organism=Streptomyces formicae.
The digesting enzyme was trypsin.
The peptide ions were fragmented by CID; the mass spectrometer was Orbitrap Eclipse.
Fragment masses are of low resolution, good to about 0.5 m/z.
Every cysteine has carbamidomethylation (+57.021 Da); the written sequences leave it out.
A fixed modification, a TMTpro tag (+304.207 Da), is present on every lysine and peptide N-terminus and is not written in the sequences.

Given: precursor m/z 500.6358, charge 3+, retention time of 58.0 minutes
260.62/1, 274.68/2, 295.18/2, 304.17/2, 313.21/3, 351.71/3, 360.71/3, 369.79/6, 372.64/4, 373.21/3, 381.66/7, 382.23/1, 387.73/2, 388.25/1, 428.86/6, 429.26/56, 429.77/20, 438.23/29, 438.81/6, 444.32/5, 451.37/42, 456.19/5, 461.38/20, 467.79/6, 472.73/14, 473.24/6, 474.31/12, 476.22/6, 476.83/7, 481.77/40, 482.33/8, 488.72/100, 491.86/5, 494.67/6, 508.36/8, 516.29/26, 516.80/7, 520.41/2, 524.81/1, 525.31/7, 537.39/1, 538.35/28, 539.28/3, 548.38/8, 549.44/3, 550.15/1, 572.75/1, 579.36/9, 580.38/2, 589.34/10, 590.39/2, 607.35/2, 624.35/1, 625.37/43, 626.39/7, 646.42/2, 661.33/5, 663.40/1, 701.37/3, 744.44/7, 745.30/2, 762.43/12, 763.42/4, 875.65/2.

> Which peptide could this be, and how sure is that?
GADITISSK - very strong, 99%

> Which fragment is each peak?
313.21  y3(2+)
369.79  y4(2+)
429.26  b6-H2O(2+)
438.23  b6(2+)
451.37  y1
472.73  b7-H2O(2+)
476.83  y6(2+)
481.77  b7(2+)
516.29  b8-H2O(2+)
538.35  y2
539.28  y2 M+1
548.38  b3
549.44  b3 M+1
625.37  y3
626.39  y3 M+1
661.33  b4
744.44  b5-H2O
745.30  b5-H2O M+1
762.43  b5
763.42  b5 M+1
875.65  b6

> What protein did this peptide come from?
Putative lipoprotein (KY5_3401, A0A291Q9P6), residues 50 to 58.

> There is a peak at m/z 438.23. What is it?
The ion b6(2+) accounts for m/z 438.23: the first 6 residues (GADITI), charge 2+.

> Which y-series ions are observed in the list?
y1, y2, y3, y4 and y6.